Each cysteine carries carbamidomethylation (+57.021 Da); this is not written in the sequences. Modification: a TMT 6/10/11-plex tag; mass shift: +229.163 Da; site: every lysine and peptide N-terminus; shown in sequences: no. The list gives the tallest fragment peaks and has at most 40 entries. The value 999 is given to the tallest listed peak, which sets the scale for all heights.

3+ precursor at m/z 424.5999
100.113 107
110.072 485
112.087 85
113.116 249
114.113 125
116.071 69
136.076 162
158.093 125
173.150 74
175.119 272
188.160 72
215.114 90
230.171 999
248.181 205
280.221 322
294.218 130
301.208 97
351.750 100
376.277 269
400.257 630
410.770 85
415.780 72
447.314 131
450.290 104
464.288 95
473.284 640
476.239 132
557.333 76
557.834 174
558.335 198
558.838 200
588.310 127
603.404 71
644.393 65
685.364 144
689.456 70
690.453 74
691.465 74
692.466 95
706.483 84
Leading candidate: KPN[+0.9840]GAIGR (0.99)
Modified residues: deamidation on N3 | Chemical formula: C50[13C]8H100N14[15N]2O15 | Calculated mass: 1270.7763 Da | Precursor error: +1.2 ppm | Intensity explained: 45% | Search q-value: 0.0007 | Observed mass: 1270.778 Da | Residues the ladder does not order: G4-A5, I6-G7
What each peak is:
100.113 107 ?
110.072 485 ?
112.087 85 imm. R-17
113.116 249 ?
114.113 125 ?
116.071 69 ?
136.076 162 ?
158.093 125 y1-17
173.150 74 ?
175.119 272 y1
188.160 72 ?
215.114 90 y2-17
230.171 999 intact tag
248.181 205 ?
280.221 322 ?
294.218 130 b1^2
301.208 97 ?
351.750 100 ?
376.277 269 ?
400.257 630 b3^2
410.770 85 ?
415.780 72 ?
447.314 131 ?
450.290 104 ?
464.288 95 b5^2
473.284 640 y5
476.239 132 ?
557.333 76 ?
557.834 174 ?
558.335 198 ?
558.838 200 ?
588.310 127 y6
603.404 71 ?
644.393 65 ?
685.364 144 y7
689.456 70 ?
690.453 74 ?
691.465 74 ?
692.466 95 ?
706.483 84 ?

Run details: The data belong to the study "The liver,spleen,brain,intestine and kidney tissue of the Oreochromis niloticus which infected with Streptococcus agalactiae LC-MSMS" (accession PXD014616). Species sampled: Oreochromis niloticus niloticus. Sample conditions: fraction: 5. Digest: trypsin. Peptides were fragmented with HCD and the spectra were recorded on Q Exactive.